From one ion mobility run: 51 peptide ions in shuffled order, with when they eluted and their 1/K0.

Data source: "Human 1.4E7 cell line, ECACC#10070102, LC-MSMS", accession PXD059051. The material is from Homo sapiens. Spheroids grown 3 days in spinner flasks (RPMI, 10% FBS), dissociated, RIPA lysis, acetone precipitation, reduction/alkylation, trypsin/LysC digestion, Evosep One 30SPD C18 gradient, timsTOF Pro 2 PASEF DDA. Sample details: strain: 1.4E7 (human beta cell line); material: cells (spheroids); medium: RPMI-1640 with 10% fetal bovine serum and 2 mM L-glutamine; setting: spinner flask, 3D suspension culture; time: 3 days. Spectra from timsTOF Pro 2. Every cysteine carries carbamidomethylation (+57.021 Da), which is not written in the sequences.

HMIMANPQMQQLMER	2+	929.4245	27.3	1.116
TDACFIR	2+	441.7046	14.8	0.764
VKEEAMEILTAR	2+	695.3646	22.9	0.969
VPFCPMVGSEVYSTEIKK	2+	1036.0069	29.9	1.235
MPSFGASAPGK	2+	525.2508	17.0	0.820
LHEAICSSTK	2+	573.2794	6.4	0.879
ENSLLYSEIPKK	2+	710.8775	20.9	1.014
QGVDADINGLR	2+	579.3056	18.7	0.894
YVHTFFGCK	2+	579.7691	17.4	0.890
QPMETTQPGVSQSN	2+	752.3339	11.4	0.975
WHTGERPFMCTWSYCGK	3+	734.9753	24.9	0.877
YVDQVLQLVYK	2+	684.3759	35.4	0.957
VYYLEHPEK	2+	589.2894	12.5	0.909
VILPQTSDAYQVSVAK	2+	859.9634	26.6	1.117
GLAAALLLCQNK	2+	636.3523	32.6	0.982
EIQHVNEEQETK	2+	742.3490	5.9	0.982
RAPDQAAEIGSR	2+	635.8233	7.5	0.917
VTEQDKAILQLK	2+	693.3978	18.7	1.047
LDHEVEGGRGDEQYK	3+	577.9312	6.7	0.855
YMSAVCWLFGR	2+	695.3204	41.3	0.945
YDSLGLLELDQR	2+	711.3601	34.6	0.998
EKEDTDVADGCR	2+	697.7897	5.7	0.931
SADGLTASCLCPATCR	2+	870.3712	20.3	1.062
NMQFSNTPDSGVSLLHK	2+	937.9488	25.0	1.149
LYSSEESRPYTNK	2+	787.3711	8.5	1.051
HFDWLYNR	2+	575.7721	26.0	0.878
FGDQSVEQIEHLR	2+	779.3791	24.0	1.072
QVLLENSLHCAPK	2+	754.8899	17.8	1.084
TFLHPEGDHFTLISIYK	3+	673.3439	32.8	0.880
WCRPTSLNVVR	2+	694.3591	18.7	0.976
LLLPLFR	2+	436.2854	39.5	0.787
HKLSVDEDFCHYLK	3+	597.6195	22.0	0.886
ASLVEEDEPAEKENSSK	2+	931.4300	9.9	1.115
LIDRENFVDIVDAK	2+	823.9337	30.1	1.092
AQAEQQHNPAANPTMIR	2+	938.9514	11.6	1.162
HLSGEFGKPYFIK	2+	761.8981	21.5	1.064
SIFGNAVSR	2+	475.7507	19.0	0.803
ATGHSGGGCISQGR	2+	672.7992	4.6	0.940
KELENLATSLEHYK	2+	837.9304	23.8	1.091
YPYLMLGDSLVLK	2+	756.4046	40.1	1.046
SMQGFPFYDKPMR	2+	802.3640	28.1	1.058
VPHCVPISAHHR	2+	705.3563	6.8	0.981
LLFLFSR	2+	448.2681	38.2	0.792
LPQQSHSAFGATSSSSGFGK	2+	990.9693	14.8	1.144
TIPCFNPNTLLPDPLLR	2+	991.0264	42.1	1.170
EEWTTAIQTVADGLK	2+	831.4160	39.2	1.096
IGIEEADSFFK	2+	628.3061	33.8	0.911
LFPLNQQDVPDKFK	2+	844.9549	29.0	1.074
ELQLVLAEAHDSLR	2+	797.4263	30.6	1.130
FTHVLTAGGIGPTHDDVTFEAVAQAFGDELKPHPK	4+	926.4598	37.6	1.100
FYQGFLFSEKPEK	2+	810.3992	29.5	1.109